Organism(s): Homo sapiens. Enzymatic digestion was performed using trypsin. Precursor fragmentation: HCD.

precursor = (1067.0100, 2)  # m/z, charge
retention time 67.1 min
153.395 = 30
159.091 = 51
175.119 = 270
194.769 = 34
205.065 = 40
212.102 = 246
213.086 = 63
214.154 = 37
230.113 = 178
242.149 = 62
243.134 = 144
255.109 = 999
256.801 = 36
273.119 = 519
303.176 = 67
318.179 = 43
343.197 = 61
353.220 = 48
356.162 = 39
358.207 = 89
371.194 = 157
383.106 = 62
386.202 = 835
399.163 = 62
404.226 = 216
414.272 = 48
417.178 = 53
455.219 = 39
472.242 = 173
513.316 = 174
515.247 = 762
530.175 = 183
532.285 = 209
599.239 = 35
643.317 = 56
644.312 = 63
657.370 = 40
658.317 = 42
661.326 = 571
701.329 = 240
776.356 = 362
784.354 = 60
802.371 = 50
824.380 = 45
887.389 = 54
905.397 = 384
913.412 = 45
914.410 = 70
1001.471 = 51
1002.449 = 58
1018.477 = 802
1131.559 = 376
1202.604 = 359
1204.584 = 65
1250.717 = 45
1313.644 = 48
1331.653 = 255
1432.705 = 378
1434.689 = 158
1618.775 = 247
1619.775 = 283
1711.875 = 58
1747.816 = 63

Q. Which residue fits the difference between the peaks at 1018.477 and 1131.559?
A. Peak-to-peak difference 113.082; matches leucine or isoleucine (L/I), residue mass 113.084.

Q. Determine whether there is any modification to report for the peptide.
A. Yes, specifically carbamylation on the N-terminus.

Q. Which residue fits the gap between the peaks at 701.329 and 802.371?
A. That is a gap of 101.042, so it matches threonine (T) (residue mass 101.048).

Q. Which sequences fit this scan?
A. [+43.0058]-TQLEWTEAILEDEQTQR
Probability correct: 0.99

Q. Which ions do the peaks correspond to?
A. 159.09 [Imm-W], 175.12 [y1], 212.10 [internal-QT-H2O], 214.15 [internal-QL-CO], 230.11 [internal-QT], 242.15 [internal-QL], 243.13 [internal-LE], 255.11 [b2-H2O], 273.12 [b2], 303.18 [y2], 358.21 [a3], 371.19 [internal-QLE], 386.20 [b3], 404.23 [y3], 417.18 [internal-EWT], 515.25 [b4], 532.29 [y4], 643.32 [y5-H2O], 644.31 [y5-NH3], 661.33 [y5], 701.33 [b5], 776.36 [y6], 784.35 [b6-H2O], 802.37 [b6], 887.39 [y7-H2O], 905.40 [y7], 913.41 [b7-H2O], 1001.47 [y8-NH3], 1002.45 [b8], 1018.48 [y8], 1131.56 [y9], 1202.60 [y10], 1313.64 [y11-H2O], 1331.65 [y11], 1432.71 [y12], 1618.78 [y13], 1619.78 [y13 M+1], 1747.82 [y14]

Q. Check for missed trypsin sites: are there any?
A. Missed cleavages: none.

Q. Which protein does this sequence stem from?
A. Ribosome-binding protein 1 (RRBP1, Q9P2E9), residues 1292 to 1308.

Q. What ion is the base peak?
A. Ion b2-H2O is the peak at m/z 255.109: the first 2 residues (TQ), charge 1+ after loss of water.

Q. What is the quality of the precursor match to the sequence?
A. The calculated value is m/z 1067.0084, and the resulting error is +1.5 ppm.